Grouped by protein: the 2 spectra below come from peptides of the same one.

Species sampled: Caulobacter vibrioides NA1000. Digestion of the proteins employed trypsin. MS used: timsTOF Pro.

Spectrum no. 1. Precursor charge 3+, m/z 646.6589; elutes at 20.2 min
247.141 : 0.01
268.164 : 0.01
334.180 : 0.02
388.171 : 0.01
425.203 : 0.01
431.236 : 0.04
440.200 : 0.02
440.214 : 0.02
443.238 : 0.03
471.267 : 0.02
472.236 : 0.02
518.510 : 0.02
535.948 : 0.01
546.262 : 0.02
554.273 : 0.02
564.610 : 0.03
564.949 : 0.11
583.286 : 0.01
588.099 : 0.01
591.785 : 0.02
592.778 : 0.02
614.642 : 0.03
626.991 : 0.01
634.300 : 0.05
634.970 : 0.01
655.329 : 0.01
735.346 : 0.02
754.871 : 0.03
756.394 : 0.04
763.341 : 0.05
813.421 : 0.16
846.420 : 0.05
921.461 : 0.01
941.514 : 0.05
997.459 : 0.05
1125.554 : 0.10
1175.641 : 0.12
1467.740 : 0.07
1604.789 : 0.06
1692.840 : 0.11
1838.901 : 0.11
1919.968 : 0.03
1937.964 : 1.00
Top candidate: VFSHYEPHKGPIDQQR
Match confidence: almost certain
Identified fragments: b(2) = 247.141, internal GPI = 268.164, b(3) = 334.180, y(3) = 431.236, y(8)(2+) = 471.267, y(4) = 546.262, b(9)-H2O(2+) = 554.273, y(14)(3+) = 564.610, b(10)-NH3(2+) = 583.286, b(10)(2+) = 591.785, b(5) = 634.300, a(6) = 735.346, y(6) = 756.394, b(6) = 763.341, y(7) = 813.421, y(14)(2+) = 846.420, y(8) = 941.514, b(8) = 997.459, b(9) = 1125.554, y(10) = 1175.641, y(12) = 1467.740, y(13) = 1604.789, y(15) = 1838.901, prec = 1937.964

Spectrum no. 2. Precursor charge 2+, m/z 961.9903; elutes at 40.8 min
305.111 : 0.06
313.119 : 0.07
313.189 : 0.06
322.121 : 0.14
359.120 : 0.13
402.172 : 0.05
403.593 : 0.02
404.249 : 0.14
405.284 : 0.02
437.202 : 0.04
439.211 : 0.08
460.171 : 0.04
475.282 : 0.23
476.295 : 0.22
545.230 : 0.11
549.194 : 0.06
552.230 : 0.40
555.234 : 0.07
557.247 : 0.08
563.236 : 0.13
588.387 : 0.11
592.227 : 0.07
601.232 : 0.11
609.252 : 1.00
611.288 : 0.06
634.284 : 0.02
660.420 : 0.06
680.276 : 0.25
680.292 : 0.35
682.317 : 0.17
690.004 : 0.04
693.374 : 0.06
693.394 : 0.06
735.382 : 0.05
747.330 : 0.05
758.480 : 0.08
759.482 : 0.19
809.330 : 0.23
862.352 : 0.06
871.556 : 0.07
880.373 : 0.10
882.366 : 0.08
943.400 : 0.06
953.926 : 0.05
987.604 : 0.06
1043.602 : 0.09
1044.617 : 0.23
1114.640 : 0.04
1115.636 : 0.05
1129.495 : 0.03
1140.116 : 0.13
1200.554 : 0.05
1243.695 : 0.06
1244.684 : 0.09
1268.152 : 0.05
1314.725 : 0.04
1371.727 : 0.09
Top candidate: [-17.0265]-QPIDDGAEAGDIVAIAGLSK
Match confidence: almost certain
Identified fragments: internal AIAG = 313.189, internal DDGA = 359.120, y(4) = 404.249, b(4) = 437.202, y(5) = 475.282, b(5) = 552.230, b(6)-NH3 = 592.227, b(6) = 609.252, b(7) = 680.292, y(16)-NH3(2+) = 735.382, y(8) = 758.480, b(8) = 809.330, b(9)-H2O = 862.352, y(9) = 871.556, b(9) = 880.373, y(11) = 1043.602, y(12) = 1114.640, y(12) M+1 = 1115.636, y(13) = 1243.695, y(14) = 1314.725, y(15) = 1371.727

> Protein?
Large ribosomal subunit assembly factor BipA (bipA, A0A0H3C6J8).

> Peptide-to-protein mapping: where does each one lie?
QPIDDGAEAGDIVAIAGLSK (268-287), VFSHYEPHKGPIDQQR (475-490).

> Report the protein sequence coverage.
Of 610 residues, they cover 36 (6%).